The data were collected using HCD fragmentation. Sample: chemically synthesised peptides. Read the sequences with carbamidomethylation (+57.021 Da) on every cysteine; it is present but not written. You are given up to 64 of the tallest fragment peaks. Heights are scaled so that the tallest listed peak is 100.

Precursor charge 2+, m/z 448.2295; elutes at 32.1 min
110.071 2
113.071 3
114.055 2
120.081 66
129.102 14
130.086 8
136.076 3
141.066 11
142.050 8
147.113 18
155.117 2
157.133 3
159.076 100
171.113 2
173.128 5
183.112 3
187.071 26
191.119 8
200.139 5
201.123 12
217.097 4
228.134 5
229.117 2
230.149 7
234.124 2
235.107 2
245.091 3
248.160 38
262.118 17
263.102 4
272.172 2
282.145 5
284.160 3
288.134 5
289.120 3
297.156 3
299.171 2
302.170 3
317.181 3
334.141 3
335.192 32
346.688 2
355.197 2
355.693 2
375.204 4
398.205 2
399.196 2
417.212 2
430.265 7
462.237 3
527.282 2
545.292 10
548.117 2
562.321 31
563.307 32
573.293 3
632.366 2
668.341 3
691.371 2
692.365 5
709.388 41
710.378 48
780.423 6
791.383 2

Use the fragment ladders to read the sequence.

Given a precursor m/z of 448.2295 and a charge of 2+, the neutral mass equals 894.444 Da.

y ions in order from the C-terminus, measured from water plus a proton (19.018):
y1 147.113: +128.095 = K
y2 248.160: +101.047 = T
y3 335.192: +87.032 = S
y5 562.321: +227.129 = a mass that would fit A + R, or L/I + N, or Q + V
y6 709.388: +147.067 = F
y7 780.423: +71.035 = A
Subtract the last y ion from the whole peptide (MH+): 115.03 = D

b series (read from the N-terminus; start 1.007, a proton):
b? 187.071: +186.064 = a mass that would fit W, or A + D, or E + G
b? 334.141: +147.070 = F

Reading, N- to C-terminus: DAF{227.129}STK (unresolved stretches are given as masses).

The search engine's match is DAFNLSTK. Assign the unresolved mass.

NL accounts for the 227.129 gap (calc. 227.127).
Its calculated mass is 894.445 Da, and the precursor gives 894.444.

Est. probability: 0.99
Identified fragments:
y1: 147.113
y2: 248.160
y3: 335.192
y5: 562.321
y6: 709.388
y6^2: 355.197
y7: 780.423
b2: 187.071
b3: 334.141
y1-H2O: 129.102
y1-NH3: 130.086
y2-H2O: 230.149
y3-H2O: 317.181
y4-H2O: 430.265
y5-NH3: 545.292
y6-H2O: 691.371
y6-NH3: 692.365
y6-NH3^2: 346.688
a2: 159.076
internal LS-CO: 173.128
internal LS-H2O: 183.112
internal NL-CO: 200.139
internal LS: 201.123
internal NL: 228.134
internal FN-CO: 234.124
internal FN: 262.118
internal LST-H2O: 284.160
internal LST: 302.170
internal FNL: 375.204
internal FNLS: 462.237
F immonium: 120.081